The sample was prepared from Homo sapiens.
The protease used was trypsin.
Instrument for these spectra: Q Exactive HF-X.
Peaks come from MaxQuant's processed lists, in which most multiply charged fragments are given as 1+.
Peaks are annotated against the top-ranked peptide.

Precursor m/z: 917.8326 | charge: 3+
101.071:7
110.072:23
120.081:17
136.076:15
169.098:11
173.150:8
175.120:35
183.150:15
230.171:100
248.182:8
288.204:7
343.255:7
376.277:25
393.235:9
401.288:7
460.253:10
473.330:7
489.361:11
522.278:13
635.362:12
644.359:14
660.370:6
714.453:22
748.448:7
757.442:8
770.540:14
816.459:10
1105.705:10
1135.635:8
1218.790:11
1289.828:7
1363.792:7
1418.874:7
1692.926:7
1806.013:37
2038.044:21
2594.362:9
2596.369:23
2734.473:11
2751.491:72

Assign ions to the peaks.
Imm-Q 101.071; Imm-Y 136.076; y1 175.120; intact tag 230.171; y2 288.204; b1 393.235; y3 401.288; b2 522.278; b3 635.362; y6 714.453; b4 748.448; b7 1363.792; b10 1692.926; b13 2038.044; prec 2751.491

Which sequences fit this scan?
[TMT6plex]-YELLEEK[TMT6plex]SQNTEDLAELIR [99%]

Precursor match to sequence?
Calculated m/z: 917.8321; error: +0.6 ppm.

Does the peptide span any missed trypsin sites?
1 missed: after K7.

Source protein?
Short transient receptor potential channel 6 (TRPC6, Q9Y210), residues 896 to 914.